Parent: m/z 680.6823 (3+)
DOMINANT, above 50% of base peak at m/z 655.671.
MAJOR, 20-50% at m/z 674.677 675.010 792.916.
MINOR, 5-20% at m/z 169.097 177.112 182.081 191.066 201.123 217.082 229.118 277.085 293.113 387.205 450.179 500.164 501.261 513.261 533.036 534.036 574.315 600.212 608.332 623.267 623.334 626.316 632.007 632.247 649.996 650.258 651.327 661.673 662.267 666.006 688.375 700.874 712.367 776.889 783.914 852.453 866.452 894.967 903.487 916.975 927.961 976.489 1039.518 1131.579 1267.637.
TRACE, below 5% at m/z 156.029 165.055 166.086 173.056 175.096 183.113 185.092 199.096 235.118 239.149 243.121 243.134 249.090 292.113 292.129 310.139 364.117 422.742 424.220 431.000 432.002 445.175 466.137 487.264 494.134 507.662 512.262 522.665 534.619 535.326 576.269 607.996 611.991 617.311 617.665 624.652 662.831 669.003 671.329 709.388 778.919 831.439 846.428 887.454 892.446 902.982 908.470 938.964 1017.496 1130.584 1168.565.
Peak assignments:
191.066 y2 +DG
292.113 y3 +T
623.267 y6 +PSF
892.446 y8 +LR
1039.518 y9 +F
1168.565 y10 +E
1267.637 y11 +V
712.367 y12²⁺ +R
776.889 y13²⁺ +E
624.652 y15³⁺ +YR
169.097 b2 +AP
617.311 b5 +YRE
387.205 b6²⁺ +R
501.261 b8²⁺ +VE
709.388 b11²⁺ +FLR
173.056 y2-H2O
576.269 y10-NH3²⁺
846.428 y14-NH3²⁺
927.961 y15-NH3²⁺
976.489 y16-NH3²⁺
1130.584 b9-H2O
700.874 b11-NH3²⁺
792.916 b13-NH3²⁺
866.452 b14-NH3²⁺
916.975 b15-NH3²⁺
674.677 p-H2O³⁺
675.010 p-NH3³⁺
Match: APYRERVEFLRPSFTDG, probability 99%
Chemical formula: C92H138N26O27; Calculated monoisotopic mass: 2039.0225 Da; Error: +1.3 ppm; Intensity explained: 36%; Bonds covered: 10 of 16; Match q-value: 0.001; Source protein: Nectin-1 (NECTIN1, Q15223); Species: Homo sapiens; Order taken from the database: A1-P2, Y3-R4, L10-R11, P12-F14, D16-G17

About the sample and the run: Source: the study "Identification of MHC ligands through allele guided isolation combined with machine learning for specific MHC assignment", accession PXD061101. Organism of origin: Homo sapiens. Sample details: strain: LP-1; material: cell line MHC class I immunopeptides; extract: 35% acetonitrile C18 elution. Measurement was carried out with no protease digestion. Instrument used: Q Exactive. Fragmentation used: HCD.